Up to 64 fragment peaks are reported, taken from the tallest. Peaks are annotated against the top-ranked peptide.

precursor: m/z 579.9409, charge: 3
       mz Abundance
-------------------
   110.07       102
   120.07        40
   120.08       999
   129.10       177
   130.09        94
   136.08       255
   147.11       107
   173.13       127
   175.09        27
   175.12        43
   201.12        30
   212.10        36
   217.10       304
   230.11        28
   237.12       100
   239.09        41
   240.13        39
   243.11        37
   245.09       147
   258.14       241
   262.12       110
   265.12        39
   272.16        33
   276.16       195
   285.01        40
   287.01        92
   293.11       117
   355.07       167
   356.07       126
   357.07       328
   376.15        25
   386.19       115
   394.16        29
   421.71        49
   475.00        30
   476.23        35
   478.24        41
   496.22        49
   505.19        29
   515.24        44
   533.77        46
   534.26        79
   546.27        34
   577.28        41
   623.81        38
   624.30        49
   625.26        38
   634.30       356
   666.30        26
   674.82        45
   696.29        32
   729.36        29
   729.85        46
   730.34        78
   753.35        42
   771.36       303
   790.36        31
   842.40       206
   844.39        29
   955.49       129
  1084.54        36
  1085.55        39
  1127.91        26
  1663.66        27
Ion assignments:
147.11: y1 +K
276.16: y2 +E
476.23: y4 +AE
577.28: y5 +T
634.30: y6 +G
771.36: y7 +H
386.19: y7^2
842.40: y8 +A
421.71: y8^2
955.49: y9 +L
478.24: y9^2
1084.54: y10 +Q(deam)
624.30: y11^2 +Y
674.82: y12^2 +T
262.12: b2 +FN
129.10: y1-H2O
130.09: y1-NH3
258.14: y2-H2O
753.35: y7-H2O
533.77: y10-H2O^2
534.26: y10-NH3^2
666.30: y12-NH3^2
729.85: y13-H2O^2
730.34: y13-NH3^2
245.09: b2-NH3
212.10: internal QT-H2O
230.11: internal QT
237.12: internal TY-CO
243.11: internal NQ
265.12: internal TY
293.11: internal YQ(deam)
394.16: internal TYQ(deam)
110.07: Imm-H
120.08: Imm-F
136.08: Imm-Y
1085.55: y10 M+1
Proposed peptide: FNQTYQ(deam)LAHGTAEEK (prob. 0.98)
Share of listed intensity explained: 71% | Protein match: Tubulin--tyrosine ligase-like protein 12 (TTLL12, Q14166) | Position in protein: 173-187 | Measured neutral mass: 1736.801 Da

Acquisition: Sample species: Homo sapiens. The peptides result from digestion with trypsin. Note that fragmentation was by HCD.